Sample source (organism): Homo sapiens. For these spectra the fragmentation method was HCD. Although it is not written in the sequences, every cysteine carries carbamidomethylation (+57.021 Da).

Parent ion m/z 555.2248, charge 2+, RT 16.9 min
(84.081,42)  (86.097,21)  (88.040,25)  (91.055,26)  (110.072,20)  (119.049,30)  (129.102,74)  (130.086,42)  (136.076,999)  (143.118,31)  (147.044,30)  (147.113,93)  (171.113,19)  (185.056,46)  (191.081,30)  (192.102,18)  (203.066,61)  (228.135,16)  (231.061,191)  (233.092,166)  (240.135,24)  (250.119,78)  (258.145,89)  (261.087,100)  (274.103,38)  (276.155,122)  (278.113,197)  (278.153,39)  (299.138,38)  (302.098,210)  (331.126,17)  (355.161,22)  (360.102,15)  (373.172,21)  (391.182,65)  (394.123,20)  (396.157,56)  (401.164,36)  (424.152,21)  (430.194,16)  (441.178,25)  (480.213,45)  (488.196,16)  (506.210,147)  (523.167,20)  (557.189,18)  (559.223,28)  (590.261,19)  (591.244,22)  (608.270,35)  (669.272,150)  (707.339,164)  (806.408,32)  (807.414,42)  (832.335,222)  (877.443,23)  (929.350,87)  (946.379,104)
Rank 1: YNYYDDEK (99%)
Calculated mass: 1108.4349 Da
Bonds covered: 7 of 7
Species: Homo sapiens
Fragment ions: y1 at 147.11, y2 at 276.16, y3 at 391.18, y4 at 506.21, y5 at 669.27, y6 at 832.34, y7 at 946.38, b2 at 278.11, b3 at 441.18, y1-18 at 129.10, y1-17 at 130.09, y2-18 at 258.15, y3-18 at 373.17, y4-18 at 488.20, y7-17 at 929.35, b2-17 at 261.09, b3-17 at 424.15, a2 at 250.12, int DDE at 360.10, int YDD at 394.12, int YDDE at 523.17, int YYDD at 557.19, imm K-17 at 84.08, imm D at 88.04, imm Y at 136.08
Apparently also in the isolation window: DDAVVQSDMK (2+, m/z 554.25): b2 at 231.06, y2 at 278.15, b3 at 302.10, b4 at 401.16, y4 at 480.21, y5 at 608.27, y6 at 707.34, y7 at 806.41, y8 at 877.44